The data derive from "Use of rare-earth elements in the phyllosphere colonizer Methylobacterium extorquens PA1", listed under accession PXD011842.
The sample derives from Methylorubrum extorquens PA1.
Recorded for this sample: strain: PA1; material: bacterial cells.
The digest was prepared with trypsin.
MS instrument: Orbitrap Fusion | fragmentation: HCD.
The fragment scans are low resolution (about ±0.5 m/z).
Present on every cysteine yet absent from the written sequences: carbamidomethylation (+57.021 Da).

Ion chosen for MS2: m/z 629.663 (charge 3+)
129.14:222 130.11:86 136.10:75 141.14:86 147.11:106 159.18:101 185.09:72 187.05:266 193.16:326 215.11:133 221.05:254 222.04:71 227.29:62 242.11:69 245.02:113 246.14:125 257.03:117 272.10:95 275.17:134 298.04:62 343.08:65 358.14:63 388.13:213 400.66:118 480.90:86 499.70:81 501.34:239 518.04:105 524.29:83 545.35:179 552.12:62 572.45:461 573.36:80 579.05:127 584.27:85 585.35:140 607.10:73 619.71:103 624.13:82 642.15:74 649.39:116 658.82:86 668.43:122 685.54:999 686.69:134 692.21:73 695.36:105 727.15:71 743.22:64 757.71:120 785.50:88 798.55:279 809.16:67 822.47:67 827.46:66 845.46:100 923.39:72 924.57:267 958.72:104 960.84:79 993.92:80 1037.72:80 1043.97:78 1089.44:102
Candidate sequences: {"GEGKGETGEDEILALLQK": 0.99}
Modified residues: none
Share of listed intensity explained: 47%
Bonds covered: 12 of 17
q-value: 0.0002
Neutral mass: 1885.967 Da
Interpreted peaks: {"685.54": "y6", "572.45": "y5", "798.55": "y7", "187.05": "b2", "501.34": "y4", "129.14": "y1-H2O", "388.13": "y3", "545.35": "b11++", "275.17": "y2", "686.69": "y6 iso1", "215.11": "b5++", "668.43": "y6-NH3", "649.39": "b13-H2O++", "147.11": "y1", "1089.44": "b11", "845.46": "b9", "480.90": "b10++", "573.36": "y5 iso1", "822.47": "y15++"}